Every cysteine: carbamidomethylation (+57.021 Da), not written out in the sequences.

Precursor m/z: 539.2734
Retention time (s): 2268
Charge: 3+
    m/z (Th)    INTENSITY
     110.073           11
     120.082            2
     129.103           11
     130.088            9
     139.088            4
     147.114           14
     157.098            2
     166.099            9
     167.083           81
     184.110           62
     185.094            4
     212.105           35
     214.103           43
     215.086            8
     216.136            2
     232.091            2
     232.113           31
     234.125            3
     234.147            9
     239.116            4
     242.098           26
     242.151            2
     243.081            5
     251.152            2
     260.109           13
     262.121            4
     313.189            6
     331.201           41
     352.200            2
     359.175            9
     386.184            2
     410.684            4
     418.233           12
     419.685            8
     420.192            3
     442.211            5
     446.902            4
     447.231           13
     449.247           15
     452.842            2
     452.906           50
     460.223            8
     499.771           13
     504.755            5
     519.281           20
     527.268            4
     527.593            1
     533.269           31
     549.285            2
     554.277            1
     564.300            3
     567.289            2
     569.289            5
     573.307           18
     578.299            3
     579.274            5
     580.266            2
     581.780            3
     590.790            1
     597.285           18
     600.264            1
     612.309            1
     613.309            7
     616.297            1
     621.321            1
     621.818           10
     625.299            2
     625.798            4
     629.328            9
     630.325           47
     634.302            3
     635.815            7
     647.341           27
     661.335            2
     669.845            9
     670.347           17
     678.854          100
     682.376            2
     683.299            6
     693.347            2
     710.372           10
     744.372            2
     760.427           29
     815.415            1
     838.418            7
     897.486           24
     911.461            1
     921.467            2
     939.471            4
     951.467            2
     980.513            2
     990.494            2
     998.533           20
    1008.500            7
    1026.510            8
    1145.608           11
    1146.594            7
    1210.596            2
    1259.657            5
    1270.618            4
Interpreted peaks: 147.114 = y1; 234.147 = y2; 331.201 = y3; 418.233 = y4; 519.281 = y5; 647.341 = y6; 760.427 = y7; 897.486 = y8; 449.247 = y8++; 998.533 = y9; 499.771 = y9++; 1145.608 = y10; 573.307 = y10++; 1259.657 = y11; 630.325 = y11++; 678.854 = y12++; 452.906 = y12+++; 744.372 = y13++; 260.109 = b2; 129.103 = y1-H2O; 130.088 = y1-NH3; 216.136 = y2-H2O; 313.189 = y3-H2O; 157.098 = y3-H2O++; 629.328 = y6-H2O; 564.300 = y10-H2O++; 621.321 = y11-H2O++; 621.818 = y11-NH3++; 669.845 = y12-H2O++; 670.347 = y12-NH3++; 242.098 = b2-H2O; 243.081 = b2-NH3; 600.264 = b5-H2O; 951.467 = b8-H2O; 590.790 = b10-H2O++; 634.302 = b11-H2O++; 232.113 = a2; 533.269 = precursor-H2O+++; 167.083 = SP-H2O internal; 184.110 = PN-CO internal; 185.094 = SP internal; 212.105 = PN internal; 234.125 = NF-CO internal; 239.116 = TH internal; 242.151 = IQ internal; 251.152 = HI internal; 262.121 = NF internal; 352.200 = THI internal; 359.175 = PNF internal; 386.184 = FTH internal; 460.223 = PNFT internal; 597.285 = PNFTH internal; 710.372 = PNFTHI internal; 110.073 = immonium H; 120.082 = immonium F
ID: QMPNFTHIQTSPSK 99%
Matched intensity: 81%
Backbone bonds with an ion: 13 of 13
Protein match: Serine/threonine-protein phosphatase with EF-hands 1 (PPEF1, O14829)
Protein's organism: Homo sapiens

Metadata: Source organism: Homo sapiens. Digested with trypsin. Tandem mass spectra were obtained by HCD.